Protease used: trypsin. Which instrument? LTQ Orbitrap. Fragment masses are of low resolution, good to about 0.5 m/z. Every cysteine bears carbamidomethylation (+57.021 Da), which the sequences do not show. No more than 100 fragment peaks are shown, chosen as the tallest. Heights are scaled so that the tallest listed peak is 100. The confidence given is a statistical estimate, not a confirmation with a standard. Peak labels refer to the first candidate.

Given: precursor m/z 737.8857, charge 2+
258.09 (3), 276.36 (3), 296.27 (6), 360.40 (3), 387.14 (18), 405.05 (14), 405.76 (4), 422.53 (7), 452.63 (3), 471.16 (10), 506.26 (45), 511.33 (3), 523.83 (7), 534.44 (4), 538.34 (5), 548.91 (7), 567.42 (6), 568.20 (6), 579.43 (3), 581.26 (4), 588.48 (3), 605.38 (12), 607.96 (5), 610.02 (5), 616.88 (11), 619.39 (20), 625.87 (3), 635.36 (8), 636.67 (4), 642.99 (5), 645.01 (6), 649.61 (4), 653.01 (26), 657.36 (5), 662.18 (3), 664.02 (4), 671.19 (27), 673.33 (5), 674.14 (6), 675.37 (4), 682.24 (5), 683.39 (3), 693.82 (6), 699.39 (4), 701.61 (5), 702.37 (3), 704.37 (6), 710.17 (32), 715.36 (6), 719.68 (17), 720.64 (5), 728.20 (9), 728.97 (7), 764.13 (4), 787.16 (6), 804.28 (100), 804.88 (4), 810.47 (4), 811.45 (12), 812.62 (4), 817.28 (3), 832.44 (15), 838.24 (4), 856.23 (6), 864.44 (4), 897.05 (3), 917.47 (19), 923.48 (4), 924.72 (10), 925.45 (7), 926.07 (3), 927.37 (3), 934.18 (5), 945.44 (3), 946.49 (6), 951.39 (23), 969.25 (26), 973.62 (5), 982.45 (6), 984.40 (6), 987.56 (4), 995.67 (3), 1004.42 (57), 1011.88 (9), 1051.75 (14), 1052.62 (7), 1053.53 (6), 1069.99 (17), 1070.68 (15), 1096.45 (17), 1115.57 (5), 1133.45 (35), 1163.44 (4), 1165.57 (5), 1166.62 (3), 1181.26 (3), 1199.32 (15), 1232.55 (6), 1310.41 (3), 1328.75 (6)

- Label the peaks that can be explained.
  y7	804.28
y9	1004.42
y4	506.26
y10	1133.45
b7-H2O	710.17
b6	671.19
b9	969.25
b9-H2O	951.39
y5	619.39
y8	917.47
y3-H2O	387.14
b10	1070.68
b11	1199.32
y3	405.05
y11++	616.88
b4	471.16
b7	728.20
b8	856.23
y11	1232.55
b8-H2O	838.24
y2-H2O	258.09

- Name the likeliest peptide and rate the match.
  1. ELVESLGQITEEK	very strong, 99%

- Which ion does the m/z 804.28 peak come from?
  The peak at m/z 804.28 is y7: the last 7 residues (GQITEEK), charge 1+.

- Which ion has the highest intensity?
  The peak at m/z 804.28 is the ion y7, which here means the last 7 residues (GQITEEK), charge 1+.

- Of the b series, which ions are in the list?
  b4, b6, b7, b8, b9, b10 and b11.